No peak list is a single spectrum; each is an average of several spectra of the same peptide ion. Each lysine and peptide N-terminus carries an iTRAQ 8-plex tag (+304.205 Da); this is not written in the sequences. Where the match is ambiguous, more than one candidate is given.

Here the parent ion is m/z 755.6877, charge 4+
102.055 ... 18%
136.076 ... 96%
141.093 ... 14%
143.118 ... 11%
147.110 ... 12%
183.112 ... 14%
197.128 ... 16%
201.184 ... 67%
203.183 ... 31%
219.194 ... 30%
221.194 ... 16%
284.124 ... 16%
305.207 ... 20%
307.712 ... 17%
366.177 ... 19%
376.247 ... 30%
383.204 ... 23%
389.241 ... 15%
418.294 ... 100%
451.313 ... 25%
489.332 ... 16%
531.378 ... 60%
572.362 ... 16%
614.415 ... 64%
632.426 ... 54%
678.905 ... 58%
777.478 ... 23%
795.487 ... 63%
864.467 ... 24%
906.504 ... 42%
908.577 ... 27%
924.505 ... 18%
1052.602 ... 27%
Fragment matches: [(418.294, "b1"), (136.076, "Imm-Y"), (614.415, "b3-H2O"), (795.487, "b4"), (531.378, "b2"), (678.905, "y9²⁺"), (632.426, "b3"), (908.577, "b5"), (451.313, "y1"), (383.204, "internal PER"), (777.478, "b4-H2O"), (305.207, "intact tag"), (102.055, "Imm-E"), (197.128, "internal PV")]
Plausible peptides:
* LITYLENAVQVDPERPVLVDK (prob. 90%)
Mods: only the fixed ones
Theoretical neutral mass: 3018.7215 Da
Explained intensity: 60%
Cleavages seen: 7 of 20
Source protein: Carbamoyl phosphate synthase arginine-specific large chain, chloroplastic (CARB, Q42601)
Residues: 837-857
Organism: Arabidopsis thaliana

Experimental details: Material from Arabidopsis thaliana was analysed. Fragmented using HCD.